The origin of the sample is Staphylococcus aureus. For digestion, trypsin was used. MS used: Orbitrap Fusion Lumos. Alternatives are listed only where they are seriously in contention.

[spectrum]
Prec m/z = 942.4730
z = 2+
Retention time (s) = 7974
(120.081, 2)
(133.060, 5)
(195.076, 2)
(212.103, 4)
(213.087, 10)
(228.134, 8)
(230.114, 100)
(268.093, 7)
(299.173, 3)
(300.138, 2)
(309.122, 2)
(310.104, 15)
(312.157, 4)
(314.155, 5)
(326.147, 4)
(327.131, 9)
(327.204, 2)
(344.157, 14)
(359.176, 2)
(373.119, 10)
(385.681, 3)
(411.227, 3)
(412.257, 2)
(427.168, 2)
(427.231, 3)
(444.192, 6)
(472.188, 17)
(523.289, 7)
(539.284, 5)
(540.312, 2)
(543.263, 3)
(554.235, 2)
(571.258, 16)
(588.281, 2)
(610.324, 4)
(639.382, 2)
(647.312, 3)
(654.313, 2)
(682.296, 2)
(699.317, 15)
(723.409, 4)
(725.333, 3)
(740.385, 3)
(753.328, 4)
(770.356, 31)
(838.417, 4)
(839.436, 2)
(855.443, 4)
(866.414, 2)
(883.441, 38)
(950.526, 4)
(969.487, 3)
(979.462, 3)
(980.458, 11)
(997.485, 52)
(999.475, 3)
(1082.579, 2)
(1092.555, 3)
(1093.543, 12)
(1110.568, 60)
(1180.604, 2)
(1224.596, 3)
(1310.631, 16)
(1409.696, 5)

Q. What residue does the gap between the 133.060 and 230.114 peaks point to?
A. For a gap of 97.054, the match is proline (P), with residue mass 97.053.

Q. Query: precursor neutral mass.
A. Result 1882.931 Da; calc: (m/z − 1.00728) × 2.

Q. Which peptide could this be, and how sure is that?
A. C(+57.02)PDVVQALNLMSVINPN
Conf.: firm

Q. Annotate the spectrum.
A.
| m/z | ion |
|---|---|
| 133.060 | y1 |
| 212.103 | y2-H2O |
| 213.087 | y2-NH3 |
| 228.134 | int VQ |
| 230.114 | y2 |
| 299.173 | int VQA |
| 312.157 | int PDV |
| 326.147 | y3-H2O |
| 327.131 | y3-NH3 |
| 327.204 | int VVQ |
| 344.157 | y3 |
| 359.176 | int NLM |
| 373.119 | b3 |
| 411.227 | int PDVV |
| 412.257 | int VQAL |
| 427.231 | int QALN |
| 444.192 | a4 |
| 472.188 | b4 |
| 539.284 | y5-NH3 |
| 543.263 | a5 |
| 571.258 | b5 |
| 610.324 | int PDVVQA |
| 682.296 | b6-NH3 |
| 699.317 | b6 |
| 753.328 | b7-NH3 |
| 770.356 | b7 |
| 855.443 | a8 |
| 866.414 | b8-NH3 |
| 883.441 | b8 |
| 969.487 | a9 |
| 979.462 | b9-H2O |
| 980.458 | b9-NH3 |
| 997.485 | b9 |
| 1082.579 | a10 |
| 1092.555 | b10-H2O |
| 1093.543 | b10-NH3 |
| 1110.568 | b10 |
| 1224.596 | b11-NH3 |
| 1310.631 | b12-H2O |
| 1409.696 | b13-H2O |

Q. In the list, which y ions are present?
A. y1, y2 and y3.

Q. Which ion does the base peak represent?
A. Peak at m/z 230.114, assigned y2: the last 2 residues (PN), charge 1+.

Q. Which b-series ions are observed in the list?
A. b3, b4, b5, b6, b7, b8, b9 and b10.

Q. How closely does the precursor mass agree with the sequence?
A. The expected m/z is 942.4713, making the error +1.8 ppm.